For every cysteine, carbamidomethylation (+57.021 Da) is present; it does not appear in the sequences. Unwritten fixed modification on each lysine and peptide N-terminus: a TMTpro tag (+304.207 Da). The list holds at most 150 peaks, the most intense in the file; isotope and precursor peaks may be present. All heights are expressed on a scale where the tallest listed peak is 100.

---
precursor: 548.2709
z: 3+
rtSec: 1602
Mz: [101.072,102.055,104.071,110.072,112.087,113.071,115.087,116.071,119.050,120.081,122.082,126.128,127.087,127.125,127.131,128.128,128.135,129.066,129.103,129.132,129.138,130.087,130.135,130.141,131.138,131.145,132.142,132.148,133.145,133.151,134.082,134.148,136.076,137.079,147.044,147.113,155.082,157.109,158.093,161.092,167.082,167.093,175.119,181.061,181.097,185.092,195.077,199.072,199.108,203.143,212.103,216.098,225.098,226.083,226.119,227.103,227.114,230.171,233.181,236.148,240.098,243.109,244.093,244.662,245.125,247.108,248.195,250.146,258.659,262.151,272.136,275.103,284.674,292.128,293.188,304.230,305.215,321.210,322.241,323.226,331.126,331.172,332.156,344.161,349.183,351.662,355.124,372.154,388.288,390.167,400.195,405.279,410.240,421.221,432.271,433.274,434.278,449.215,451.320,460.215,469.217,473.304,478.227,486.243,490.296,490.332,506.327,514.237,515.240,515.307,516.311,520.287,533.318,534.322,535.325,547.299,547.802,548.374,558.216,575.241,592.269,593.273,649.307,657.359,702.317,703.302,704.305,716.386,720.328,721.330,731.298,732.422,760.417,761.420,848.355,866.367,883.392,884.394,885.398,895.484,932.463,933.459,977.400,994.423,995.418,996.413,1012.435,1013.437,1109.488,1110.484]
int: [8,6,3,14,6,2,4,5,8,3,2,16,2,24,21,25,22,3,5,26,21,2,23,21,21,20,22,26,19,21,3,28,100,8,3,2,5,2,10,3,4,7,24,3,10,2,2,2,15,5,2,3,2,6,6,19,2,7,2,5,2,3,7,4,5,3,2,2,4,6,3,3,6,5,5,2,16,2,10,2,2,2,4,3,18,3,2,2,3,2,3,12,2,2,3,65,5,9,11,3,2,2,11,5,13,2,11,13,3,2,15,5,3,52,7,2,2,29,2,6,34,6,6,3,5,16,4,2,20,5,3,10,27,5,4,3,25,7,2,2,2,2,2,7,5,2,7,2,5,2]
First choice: QTPEYQNESSR (very high)
Elemental formula: C62[13C]7H108N18[15N]2O26
Calculated mass: 1641.7919 Da
Mass error: -0.6 ppm
Backbone bonds with an ion: 10 of 10
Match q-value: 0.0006
Species: Homo sapiens
Measured neutral mass: 1641.791 Da
Residues the ladder does not order: none
Identified fragments: 101.07 is Imm-Q; 102.06 is Imm-E; 112.09 is Imm-R-NH3; 126.13 is tag reporter; 127.13 is tag reporter; 127.13 is tag reporter; 128.13 is tag reporter; 128.14 is tag reporter; 129.13 is tag reporter; 129.14 is tag reporter; 130.14 is tag reporter; 130.14 is tag reporter; 131.14 is tag reporter; 131.15 is tag reporter; 132.14 is tag reporter; 132.15 is tag reporter; 133.15 is tag reporter; 133.15 is tag reporter; 134.15 is tag reporter; 136.08 is Imm-Y; 137.08 is Imm-Y isotope; 157.11 is y1-H2O; 158.09 is y1-NH3; 175.12 is y1; 181.10 is internal-TP-H2O; 199.11 is internal-TP; 216.10 is internal-NE-CO; 226.08 is internal-NE-H2O; 227.10 is internal-PE; 243.11 is internal-QN; 244.09 is internal-NE; 245.13 is y2-NH3; 262.15 is y2; 292.13 is internal-YQ; 305.22 is cleaved tag; 331.13 is internal-NES; 331.17 is y3-H2O; 332.16 is y3-NH3; 349.18 is y3; 351.66 is y6-H2O 2+; 372.15 is internal-QNE; 390.17 is internal-PEY; 405.28 is a1; 433.27 is b1; 434.28 is b1 isotope; 460.22 is y4-H2O; 478.23 is y4; 506.33 is a2; 516.31 is b2-H2O; 534.32 is b2; 535.33 is b2 isotope; 575.24 is y5-NH3; 592.27 is y5; 593.27 is y5 isotope; 702.32 is y6-H2O; 703.30 is y6-NH3; 704.31 is y6-NH3 isotope; 720.33 is y6; 721.33 is y6 isotope; 732.42 is a4; 760.42 is b4; 761.42 is b4 isotope; 866.37 is y7-NH3; 883.39 is y7; 884.39 is y7 isotope; 885.40 is y7 2nd isotope; 994.42 is y8-H2O; 995.42 is y8-H2O isotope; 996.41 is y8-H2O 2nd isotope; 1012.44 is y8; 1013.44 is y8 isotope; 1109.49 is y9; 1110.48 is y9 isotope

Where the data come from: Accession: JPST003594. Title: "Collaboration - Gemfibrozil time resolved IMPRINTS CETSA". Derived from Homo sapiens. Sample conditions: strain: PC3; fraction: 18. The sample was digested using trypsin. For these measurements the instrument was Q Exactive and fragmentation was done by HCD.